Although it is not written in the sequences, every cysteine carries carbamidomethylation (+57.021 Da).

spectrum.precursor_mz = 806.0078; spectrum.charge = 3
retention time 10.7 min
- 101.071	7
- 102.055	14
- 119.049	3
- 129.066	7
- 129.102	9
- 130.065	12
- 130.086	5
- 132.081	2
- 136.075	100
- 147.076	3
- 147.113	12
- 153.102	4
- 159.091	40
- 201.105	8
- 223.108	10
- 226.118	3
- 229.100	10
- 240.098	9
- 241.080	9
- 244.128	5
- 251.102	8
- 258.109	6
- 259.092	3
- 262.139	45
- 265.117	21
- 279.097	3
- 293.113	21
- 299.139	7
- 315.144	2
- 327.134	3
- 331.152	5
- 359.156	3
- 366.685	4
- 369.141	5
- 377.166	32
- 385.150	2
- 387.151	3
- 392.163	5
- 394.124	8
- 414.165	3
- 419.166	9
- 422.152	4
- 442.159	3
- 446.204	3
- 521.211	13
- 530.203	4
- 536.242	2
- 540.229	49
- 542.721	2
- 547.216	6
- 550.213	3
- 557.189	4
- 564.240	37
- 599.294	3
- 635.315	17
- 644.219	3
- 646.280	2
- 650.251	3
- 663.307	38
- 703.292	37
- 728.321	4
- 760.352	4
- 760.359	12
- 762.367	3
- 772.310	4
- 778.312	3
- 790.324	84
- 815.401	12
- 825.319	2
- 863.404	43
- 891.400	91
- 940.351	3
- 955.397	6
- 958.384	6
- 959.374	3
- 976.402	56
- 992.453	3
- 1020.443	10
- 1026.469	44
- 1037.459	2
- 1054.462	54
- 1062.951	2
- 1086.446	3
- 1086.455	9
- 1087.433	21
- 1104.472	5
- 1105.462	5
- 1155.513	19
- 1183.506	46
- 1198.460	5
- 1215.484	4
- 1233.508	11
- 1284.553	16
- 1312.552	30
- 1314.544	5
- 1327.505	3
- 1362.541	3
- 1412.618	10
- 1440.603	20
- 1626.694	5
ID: YEDRVPMYEEQWSYYDDK (near certain, 99%)
Elemental formula: C109H146N24O37S
Calculated mass: 2415.0001 Da
Precursor error: +0.6 ppm
Share of listed intensity explained: 89%
Cleavages seen: 15 of 17
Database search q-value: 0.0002
Assignments: immonium Q at 101.07 | immonium E at 102.06 | y1-H2O at 129.10 | y1-NH3 at 130.09 | immonium Y at 136.08 | y1 at 147.11 | immonium W at 159.09 | internal PM-CO at 201.11 | internal SY-CO at 223.11 | internal PM at 229.10 | internal EQ-H2O at 240.10 | internal EE-H2O at 241.08 | y2-H2O at 244.13 | internal SY at 251.10 | internal EQ at 258.11 | internal EE at 259.09 | y2 at 262.14 | a2 at 265.12 | internal YD at 279.10 | b2 at 293.11 | internal YY-CO at 299.14 | internal QW at 315.14 | internal YY at 327.13 | y3-H2O at 359.16 | y3 at 377.17 | y6-NH3(2+) at 387.15 | internal PMY at 392.16 | internal YDD at 394.12 | internal SYY at 414.17 | internal YEE at 422.15 | internal YYD at 442.16 | b7(2+) at 446.20 | a4 at 536.24 | y4 at 540.23 | b4-NH3 at 547.22 | internal YEEQ at 550.21 | internal YYDD at 557.19 | b4 at 564.24 | a5 at 635.32 | b5-NH3 at 646.28 | internal PMYEE at 650.25 | b5 at 663.31 | y5 at 703.29 | b6 at 760.36 | y6-H2O at 772.31 | internal PMYEEQ at 778.31 | y6 at 790.32 | a7 at 863.40 | b7 at 891.40 | y7-H2O at 958.38 | y7-NH3 at 959.37 | y7 at 976.40 | a8 at 1026.47 | b8 at 1054.46 | y8-H2O at 1086.46 | y8-NH3 at 1087.43 | y8 at 1104.47 | a9 at 1155.51 | b9 at 1183.51 | y9-H2O at 1215.48 | y9 at 1233.51 | a10 at 1284.55 | b10 at 1312.55 | y10 at 1362.54 | a11 at 1412.62 | b11 at 1440.60 | b12 at 1626.69

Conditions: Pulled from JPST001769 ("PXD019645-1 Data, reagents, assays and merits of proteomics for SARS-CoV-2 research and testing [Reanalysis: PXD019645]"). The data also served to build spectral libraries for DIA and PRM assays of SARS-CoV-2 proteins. Digestion was done with trypsin. Acquisition was done on Orbitrap Fusion Lumos.